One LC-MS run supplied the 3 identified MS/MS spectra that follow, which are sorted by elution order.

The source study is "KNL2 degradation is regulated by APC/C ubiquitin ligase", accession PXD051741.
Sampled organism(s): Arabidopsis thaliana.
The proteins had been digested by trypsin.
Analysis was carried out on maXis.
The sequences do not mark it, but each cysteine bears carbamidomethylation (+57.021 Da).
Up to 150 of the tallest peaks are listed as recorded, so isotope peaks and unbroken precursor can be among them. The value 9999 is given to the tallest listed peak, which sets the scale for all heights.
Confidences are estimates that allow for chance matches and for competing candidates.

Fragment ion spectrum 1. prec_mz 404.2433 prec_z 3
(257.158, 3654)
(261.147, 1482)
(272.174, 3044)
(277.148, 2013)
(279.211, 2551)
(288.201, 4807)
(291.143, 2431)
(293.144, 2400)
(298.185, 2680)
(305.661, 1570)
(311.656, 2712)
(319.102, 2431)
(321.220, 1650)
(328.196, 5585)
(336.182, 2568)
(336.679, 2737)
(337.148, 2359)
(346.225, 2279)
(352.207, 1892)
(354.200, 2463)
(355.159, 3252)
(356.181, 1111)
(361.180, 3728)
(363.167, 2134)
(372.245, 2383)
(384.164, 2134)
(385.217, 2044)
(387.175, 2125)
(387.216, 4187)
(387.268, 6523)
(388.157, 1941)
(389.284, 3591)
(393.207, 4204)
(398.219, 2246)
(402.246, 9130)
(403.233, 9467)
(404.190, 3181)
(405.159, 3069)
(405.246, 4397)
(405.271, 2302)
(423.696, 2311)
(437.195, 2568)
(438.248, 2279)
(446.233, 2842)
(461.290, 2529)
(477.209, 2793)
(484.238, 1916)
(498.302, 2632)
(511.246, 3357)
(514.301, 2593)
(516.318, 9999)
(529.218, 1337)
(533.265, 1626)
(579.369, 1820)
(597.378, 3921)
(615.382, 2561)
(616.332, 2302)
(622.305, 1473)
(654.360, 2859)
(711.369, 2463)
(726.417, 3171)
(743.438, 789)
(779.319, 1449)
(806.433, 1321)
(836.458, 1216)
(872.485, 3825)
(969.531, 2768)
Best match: IKPEQVELVR
Est. probability: 0.99
Molecular formula: C54H95N15O16 | Monoisotopic mass: 1209.7081 Da | Backbone bonds with an ion: 6 of 9 | Neutral mass: 1209.708 Da
Annotated peaks: 257.16 is y2-NH3 | 337.15 is PEQ-H2O internal | 355.16 is PEQ internal | 387.27 is y3 | 498.30 is y4-H2O | 516.32 is y4 | 597.38 is y5-H2O | 615.38 is y5 | 726.42 is y6-NH3 | 743.44 is y6 | 806.43 is b7-H2O | 872.49 is y7 | 969.53 is y8

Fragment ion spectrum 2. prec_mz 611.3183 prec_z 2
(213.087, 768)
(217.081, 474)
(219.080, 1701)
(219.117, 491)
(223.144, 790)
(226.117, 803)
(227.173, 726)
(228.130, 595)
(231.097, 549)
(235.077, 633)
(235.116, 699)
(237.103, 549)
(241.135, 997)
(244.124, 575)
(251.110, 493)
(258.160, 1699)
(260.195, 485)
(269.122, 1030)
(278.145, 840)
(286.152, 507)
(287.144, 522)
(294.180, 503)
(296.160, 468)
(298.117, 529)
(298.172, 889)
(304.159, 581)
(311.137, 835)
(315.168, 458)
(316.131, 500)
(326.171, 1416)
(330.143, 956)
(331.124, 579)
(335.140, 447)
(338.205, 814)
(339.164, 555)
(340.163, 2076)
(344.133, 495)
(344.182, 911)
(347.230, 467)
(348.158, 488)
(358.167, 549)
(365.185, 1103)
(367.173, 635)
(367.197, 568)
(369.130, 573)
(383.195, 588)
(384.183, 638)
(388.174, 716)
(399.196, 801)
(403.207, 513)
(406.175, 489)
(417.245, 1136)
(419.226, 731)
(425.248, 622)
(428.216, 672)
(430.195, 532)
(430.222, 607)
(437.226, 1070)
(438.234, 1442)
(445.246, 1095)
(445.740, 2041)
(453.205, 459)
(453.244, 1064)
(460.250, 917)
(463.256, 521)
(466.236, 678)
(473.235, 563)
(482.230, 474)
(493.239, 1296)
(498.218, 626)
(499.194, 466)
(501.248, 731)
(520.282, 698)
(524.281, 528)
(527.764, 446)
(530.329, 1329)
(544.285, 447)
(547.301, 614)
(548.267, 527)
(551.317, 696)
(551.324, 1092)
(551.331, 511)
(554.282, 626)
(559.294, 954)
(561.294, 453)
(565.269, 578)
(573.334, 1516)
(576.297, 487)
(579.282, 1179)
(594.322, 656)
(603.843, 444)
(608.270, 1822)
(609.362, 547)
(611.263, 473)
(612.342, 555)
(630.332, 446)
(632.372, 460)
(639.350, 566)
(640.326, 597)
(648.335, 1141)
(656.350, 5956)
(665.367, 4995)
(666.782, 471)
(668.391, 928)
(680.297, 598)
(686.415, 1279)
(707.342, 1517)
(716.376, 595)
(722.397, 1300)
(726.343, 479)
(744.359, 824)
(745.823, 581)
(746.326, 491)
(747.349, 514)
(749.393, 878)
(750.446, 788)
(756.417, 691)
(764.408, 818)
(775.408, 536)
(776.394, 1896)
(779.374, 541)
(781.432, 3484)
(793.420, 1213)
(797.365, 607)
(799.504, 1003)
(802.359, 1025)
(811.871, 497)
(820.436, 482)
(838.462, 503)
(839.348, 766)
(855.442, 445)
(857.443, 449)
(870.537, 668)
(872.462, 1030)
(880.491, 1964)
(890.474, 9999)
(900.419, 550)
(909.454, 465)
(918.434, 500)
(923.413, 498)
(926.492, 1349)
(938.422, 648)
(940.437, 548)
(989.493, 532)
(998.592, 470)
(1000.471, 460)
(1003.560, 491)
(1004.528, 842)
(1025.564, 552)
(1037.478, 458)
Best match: SMIPQNLGSFK
Est. probability: 0.99
Molecular formula: C54H88N14O16S | Monoisotopic mass: 1220.6223 Da | Backbone bonds with an ion: 7 of 10 | Neutral mass: 1220.622 Da
Annotated peaks: 219.08 is b2 | 294.18 is y2 | 340.16 is PQN internal | 437.23 is y8-NH3^2 | 438.23 is y4 | 445.74 is y8^2 | 453.24 is IPQN internal | 551.32 is y5 | 559.29 is y10-NH3^2 | 648.34 is y6-NH3 | 665.37 is y6 | 775.41 is y7-H2O | 776.39 is y7-NH3 | 793.42 is y7 | 872.46 is y8-H2O | 890.47 is y8 | 1003.56 is y9

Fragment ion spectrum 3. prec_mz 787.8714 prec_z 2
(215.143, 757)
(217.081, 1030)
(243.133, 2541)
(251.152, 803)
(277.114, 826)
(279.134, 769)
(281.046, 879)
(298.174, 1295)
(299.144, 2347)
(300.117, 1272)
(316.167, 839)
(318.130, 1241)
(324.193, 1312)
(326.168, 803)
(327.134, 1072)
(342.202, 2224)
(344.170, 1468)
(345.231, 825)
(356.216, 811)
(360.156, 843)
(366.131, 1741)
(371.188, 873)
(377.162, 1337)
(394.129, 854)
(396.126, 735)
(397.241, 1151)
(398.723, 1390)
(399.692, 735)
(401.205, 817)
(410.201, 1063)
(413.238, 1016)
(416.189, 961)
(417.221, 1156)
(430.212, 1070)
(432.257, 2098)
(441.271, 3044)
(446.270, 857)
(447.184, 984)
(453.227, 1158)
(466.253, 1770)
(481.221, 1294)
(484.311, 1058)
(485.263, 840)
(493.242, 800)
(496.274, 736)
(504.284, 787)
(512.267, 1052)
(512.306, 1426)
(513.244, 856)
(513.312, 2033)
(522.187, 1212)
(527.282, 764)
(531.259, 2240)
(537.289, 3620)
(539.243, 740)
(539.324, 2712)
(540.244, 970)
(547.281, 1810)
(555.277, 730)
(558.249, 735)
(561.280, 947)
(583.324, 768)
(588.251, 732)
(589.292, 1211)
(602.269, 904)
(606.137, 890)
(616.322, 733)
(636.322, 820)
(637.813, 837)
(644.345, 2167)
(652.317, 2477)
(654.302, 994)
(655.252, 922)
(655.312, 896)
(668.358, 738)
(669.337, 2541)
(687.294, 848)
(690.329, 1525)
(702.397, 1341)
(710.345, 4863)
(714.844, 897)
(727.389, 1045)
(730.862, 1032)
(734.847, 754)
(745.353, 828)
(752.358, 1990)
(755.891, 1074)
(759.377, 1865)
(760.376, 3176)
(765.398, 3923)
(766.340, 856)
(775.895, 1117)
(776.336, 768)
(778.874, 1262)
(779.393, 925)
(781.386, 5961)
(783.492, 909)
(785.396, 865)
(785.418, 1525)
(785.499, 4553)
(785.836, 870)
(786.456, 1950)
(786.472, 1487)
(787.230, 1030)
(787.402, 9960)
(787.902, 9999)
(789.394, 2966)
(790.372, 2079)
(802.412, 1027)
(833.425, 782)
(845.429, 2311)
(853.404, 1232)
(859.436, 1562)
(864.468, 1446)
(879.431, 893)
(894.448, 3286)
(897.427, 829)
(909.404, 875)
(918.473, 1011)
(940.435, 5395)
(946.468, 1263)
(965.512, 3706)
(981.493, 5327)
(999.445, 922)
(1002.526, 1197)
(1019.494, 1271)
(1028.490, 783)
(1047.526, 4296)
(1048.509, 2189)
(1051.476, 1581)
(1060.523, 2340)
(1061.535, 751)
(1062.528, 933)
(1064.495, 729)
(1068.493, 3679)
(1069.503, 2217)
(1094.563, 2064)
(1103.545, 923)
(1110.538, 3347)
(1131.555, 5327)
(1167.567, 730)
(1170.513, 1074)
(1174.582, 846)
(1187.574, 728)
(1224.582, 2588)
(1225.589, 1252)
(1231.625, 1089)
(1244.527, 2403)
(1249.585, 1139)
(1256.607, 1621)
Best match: SETFESLAYDGTVR
Est. probability: 0.99
Molecular formula: C68H103N17O26 | Monoisotopic mass: 1573.7260 Da | Backbone bonds with an ion: 8 of 13 | Neutral mass: 1573.728 Da
Annotated peaks: 217.08 is b2 | 300.12 is b3-H2O | 318.13 is b3 | 432.26 is y4 | 447.18 is b4-H2O | 547.28 is y5 | 710.35 is y6 | 776.34 is b7-H2O | 778.87 is prec-H2O^2 | 781.39 is y7 | 981.49 is y9 | 1110.54 is y10